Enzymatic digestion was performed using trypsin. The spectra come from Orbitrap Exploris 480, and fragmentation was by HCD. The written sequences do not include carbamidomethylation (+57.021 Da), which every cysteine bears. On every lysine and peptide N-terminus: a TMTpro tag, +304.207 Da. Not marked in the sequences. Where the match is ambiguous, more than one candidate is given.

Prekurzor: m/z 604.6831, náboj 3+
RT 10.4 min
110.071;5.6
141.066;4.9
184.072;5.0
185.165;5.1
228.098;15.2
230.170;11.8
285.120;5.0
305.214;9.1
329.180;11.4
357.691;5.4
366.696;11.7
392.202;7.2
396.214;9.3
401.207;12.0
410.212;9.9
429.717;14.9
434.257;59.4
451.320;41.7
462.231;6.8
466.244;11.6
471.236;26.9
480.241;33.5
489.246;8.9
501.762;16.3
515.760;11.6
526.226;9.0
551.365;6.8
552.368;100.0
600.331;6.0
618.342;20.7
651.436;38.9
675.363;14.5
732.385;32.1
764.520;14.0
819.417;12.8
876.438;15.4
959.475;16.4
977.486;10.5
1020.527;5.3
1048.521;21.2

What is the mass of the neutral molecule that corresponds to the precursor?
Take the m/z, subtract 1.00728, multiply what remains by 3, and you get 1811.027 Da.

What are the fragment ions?
552.37 y2, 434.26 b1, 451.32 y1, 651.44 y3, 732.39 b5, 1048.52 b9, 618.34 b3, 959.48 b8-H2O, 876.44 b7, 675.36 b4, 764.52 y4, 819.42 b6, 977.49 b8, 305.21 tag ion, 600.33 b3-H2O, 1020.53 a9

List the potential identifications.
* EPSGGSGTALVTK [99%]

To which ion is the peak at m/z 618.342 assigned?
m/z 618.342, ion b3, the first 3 residues (EPS), charge 1+.

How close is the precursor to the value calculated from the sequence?
m/z (calc) = 604.6835; error = -0.6 ppm.

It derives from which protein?
mRNA decay activator protein ZFP36L2 (Zfp36l2, P23949), residues 105 to 117.

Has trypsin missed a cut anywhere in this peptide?
Missed cleavages: none.